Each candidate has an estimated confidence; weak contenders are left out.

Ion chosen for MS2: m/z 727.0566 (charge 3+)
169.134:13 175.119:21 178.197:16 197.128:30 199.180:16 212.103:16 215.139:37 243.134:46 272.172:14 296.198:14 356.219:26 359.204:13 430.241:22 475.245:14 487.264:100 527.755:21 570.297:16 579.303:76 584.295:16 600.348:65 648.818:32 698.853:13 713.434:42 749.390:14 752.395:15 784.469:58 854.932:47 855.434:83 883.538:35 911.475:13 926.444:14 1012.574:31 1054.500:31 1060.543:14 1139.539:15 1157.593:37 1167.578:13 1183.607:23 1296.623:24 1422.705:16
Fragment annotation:
175.119	y1+ +R
272.172	y2+ +P
359.204	y3+ +S
430.241	y4+ +A
487.264	y5+ +G
600.348	y6+ +I
713.434	y7+ +L
784.469	y8+ +A
883.538	y9+ +V
1012.574	y10+ +E
752.395	b7+
926.444	b8+ +C[+71.0371]
1054.500	b9+ +Q
527.755	b9++
1167.578	b10+ +L
584.295	b10++
1296.623	b11+ +E
648.818	b11++
199.180	a2+
215.139	int LE-CO
243.134	int LE
Candidate: LLHTADTC[+71.0371]QLEVALIGASPR (high, 90%)
Formula: C94H159N27O30S | Calculated monoisotopic mass: 2178.1467 Da | Precursor mass error: +0.6 ppm | Explained intensity: 57% | Bonds covered: 13 of 19 | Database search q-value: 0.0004 | From protein: Glycosylated lysosomal membrane protein (GLMP, Q8WWB7) | Protein positions: 209-228 | Protein's organism: Homo sapiens | Residues whose order the peaks leave open: L1-T7

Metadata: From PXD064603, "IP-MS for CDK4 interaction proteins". Species sampled: Homo sapiens. Sample details: strain: HEK-293T; material: cells; genotype: Flag-CDK4 overexpression; treatment: anti-Flag immunoprecipitation; time: 48 h after transfection; extract: Flag M2-agarose pull-down, SDS-PAGE. Protein cleavage by trypsin. MS instrument: Orbitrap Fusion Lumos | fragmentation: HCD.